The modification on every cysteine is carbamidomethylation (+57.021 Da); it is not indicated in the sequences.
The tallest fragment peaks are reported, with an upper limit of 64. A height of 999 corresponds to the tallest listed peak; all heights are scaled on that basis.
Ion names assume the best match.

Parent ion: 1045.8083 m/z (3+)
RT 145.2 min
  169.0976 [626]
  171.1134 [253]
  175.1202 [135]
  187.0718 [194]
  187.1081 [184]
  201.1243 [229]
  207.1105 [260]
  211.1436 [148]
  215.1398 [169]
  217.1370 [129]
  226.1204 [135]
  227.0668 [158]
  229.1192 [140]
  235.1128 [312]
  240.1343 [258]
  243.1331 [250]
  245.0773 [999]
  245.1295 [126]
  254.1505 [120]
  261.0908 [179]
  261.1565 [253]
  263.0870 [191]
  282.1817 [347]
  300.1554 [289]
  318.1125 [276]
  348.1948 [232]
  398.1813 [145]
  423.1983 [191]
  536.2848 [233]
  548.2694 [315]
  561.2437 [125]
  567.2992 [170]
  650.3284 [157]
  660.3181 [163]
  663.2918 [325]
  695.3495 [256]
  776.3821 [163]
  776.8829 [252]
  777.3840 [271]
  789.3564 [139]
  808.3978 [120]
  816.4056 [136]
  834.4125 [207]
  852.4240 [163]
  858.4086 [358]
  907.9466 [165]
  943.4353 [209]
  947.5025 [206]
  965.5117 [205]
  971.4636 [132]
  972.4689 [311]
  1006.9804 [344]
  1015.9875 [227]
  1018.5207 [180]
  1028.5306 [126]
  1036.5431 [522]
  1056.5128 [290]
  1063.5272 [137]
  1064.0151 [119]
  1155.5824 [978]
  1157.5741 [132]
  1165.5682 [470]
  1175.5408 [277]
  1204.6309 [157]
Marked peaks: 207.1105 is a2; 245.0773 is y2-H2O; 263.0870 is y2; 300.1554 is int IAD; 318.1125 is int MEG; 348.1948 is b3; 398.1813 is int PHY; 561.2437 is int PHYY; 660.3181 is int PHYYV; 695.3495 is b13 2+; 776.8829 is b14 2+; 777.3840 is b14 2+ M+1; 789.3564 is int PHYYVE; 858.4086 is b15 2+; 907.9466 is b16 2+; 943.4353 is b9; 972.4689 is b17 2+; 1006.9804 is b18-H2O 2+; 1015.9875 is b18 2+; 1056.5128 is b10; 1063.5272 is b19-H2O 2+; 1064.0151 is b19-NH3 2+; 1155.5824 is b11; 1165.5682 is b21 2+
Proposed sequence: AYLASGQHDLVPHYYVESIADLMEGLED, probability 90%
Calculated mass: 3134.4543 Da; Matched intensity: 46%; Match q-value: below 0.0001; Protein match: Pyridoxal phosphatase (PDXP, A0ABI8A1X9); Taxon: Felis catus; Residues the ladder does not order: A1-L3, A4-D9, P12-H13, I19-D21, L22-L26, E27-D28

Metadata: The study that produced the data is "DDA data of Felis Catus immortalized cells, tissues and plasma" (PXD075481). Organism of origin: Felis catus. Resource study building a PeptideAtlas of the domestic cat proteome from immortalized feline cell lines, several tissues and serum using DDA proteomics. Tissues come from a single healthy cat, acquired as technical replicate runs; the aim is identification coverage, not comparison between groups. Experimental condition: material: brain tissue; health: healthy. Protein digestion was performed with trypsin. Instrument = Q Exactive HF; fragmentation = HCD.